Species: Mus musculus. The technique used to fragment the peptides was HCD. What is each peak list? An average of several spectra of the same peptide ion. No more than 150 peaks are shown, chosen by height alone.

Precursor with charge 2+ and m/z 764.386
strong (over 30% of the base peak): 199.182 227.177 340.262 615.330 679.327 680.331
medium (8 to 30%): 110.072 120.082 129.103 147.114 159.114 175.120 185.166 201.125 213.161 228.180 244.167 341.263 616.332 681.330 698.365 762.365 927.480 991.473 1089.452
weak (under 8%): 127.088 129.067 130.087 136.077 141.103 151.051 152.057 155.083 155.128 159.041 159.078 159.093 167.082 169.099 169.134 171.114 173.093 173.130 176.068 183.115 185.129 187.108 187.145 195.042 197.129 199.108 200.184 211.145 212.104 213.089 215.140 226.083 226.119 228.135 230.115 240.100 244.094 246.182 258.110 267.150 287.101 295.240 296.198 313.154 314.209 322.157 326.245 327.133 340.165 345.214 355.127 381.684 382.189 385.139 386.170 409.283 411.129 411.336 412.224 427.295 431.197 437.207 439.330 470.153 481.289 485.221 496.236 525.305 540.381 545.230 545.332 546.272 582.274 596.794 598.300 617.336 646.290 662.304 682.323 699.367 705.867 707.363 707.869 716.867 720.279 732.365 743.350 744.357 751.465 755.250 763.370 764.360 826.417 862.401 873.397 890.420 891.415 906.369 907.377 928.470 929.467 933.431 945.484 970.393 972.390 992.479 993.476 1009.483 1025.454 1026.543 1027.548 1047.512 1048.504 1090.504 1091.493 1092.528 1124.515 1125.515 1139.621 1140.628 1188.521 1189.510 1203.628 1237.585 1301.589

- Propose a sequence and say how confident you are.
  ILIVTQT(+79.97)PPYM(+15.99)R
ID confidence: 98%

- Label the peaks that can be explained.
  136.077 Y immonium, 173.130 internal VT-CO, 175.120 y1+, 183.115 internal VT-H2O, 185.166 internal IV-CO, 199.182 a2+, 200.184 a2+ M+1, 201.125 internal VT, 212.104 internal TQ-H2O, 213.161 internal IV, 227.177 b2+, 228.180 b2+ M+1, 230.115 internal TQ, 296.198 internal IVT-H2O, 314.209 internal IVT, 322.157 y2+, 326.245 internal LIV, 340.262 b3+, 341.263 b3+ M+1, 381.684 y6-H3PO4++, 382.189 y6-H3PO4++ M+1, 411.129 internal TQT(+79.97), 411.336 a4+, 427.295 internal LIVT, 439.330 b4+, 485.221 y3+, 496.236 y8-H3PO4++, 540.381 b5+, 545.230 y8++, 582.274 y4+, 615.330 y5-CH4SO+, 616.332 y5-CH4SO+ M+1, 617.336 y5-CH4SO+ M+2, 662.304 y5-NH3+, 679.327 y5+, 680.331 y5+ M+1, 681.330 y5+ M+2, 682.323 y5+ M+3, 762.365 y6-H3PO4+, 763.370 y6-H3PO4+ M+1, 890.420 y7-H3PO4+, 891.415 y7-H3PO4+ M+1, 970.393 y7-H2O+, 991.473 y8-H3PO4+, 992.479 y8-H3PO4+ M+1, 993.476 y8-H3PO4+ M+2, 1025.454 y8-CH4SO+, 1026.543 b9-NH3+, 1027.548 b9-NH3+ M+1, 1089.452 y8+, 1124.515 y9-CH4SO+, 1125.515 y9-CH4SO+ M+1, 1188.521 y9+, 1189.510 y9+ M+1, 1203.628 y10-H3PO4+

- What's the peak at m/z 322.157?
  mz=322.157; ion=y2+; description=the last 2 residues (MR), charge 1+

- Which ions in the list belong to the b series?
  b2, b3, b4 and b5.

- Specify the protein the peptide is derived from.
  La-related protein 1 (Larp1, Q6ZQ58), residues 620 to 631.